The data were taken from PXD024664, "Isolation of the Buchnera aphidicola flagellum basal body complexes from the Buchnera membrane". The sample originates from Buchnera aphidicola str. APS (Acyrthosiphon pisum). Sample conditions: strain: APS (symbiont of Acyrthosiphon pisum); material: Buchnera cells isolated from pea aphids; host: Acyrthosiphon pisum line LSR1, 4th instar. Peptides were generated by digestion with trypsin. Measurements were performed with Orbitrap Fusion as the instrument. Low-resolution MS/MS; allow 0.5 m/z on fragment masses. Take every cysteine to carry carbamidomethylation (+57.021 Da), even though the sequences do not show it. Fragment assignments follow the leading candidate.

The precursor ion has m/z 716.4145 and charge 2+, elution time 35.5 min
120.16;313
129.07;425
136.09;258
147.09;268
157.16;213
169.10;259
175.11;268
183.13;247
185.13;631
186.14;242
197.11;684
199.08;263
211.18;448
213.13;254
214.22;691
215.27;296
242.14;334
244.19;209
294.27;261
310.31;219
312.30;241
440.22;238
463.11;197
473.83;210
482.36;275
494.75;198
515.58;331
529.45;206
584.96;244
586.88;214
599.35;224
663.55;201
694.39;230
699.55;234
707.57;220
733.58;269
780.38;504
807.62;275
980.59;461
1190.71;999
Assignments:
y1	147.09
y6	780.38
y7 2+	440.22
y8	980.59
y10	1190.71
b2	242.14
y1-H2O	129.07
y5-H2O	599.35
y10-H2O 2+	586.88
a2	214.22
precursor-H2O 2+	707.57
imm(Y)	136.09
ID: QLPLTVYQIQTK
How sure: good
Other contenders: n/a
Modifications: none
Chemical formula: C66H110N16O19
Precursor error: +0.8 ppm
Matched intensity: 38%
Cleavages seen: 5 of 11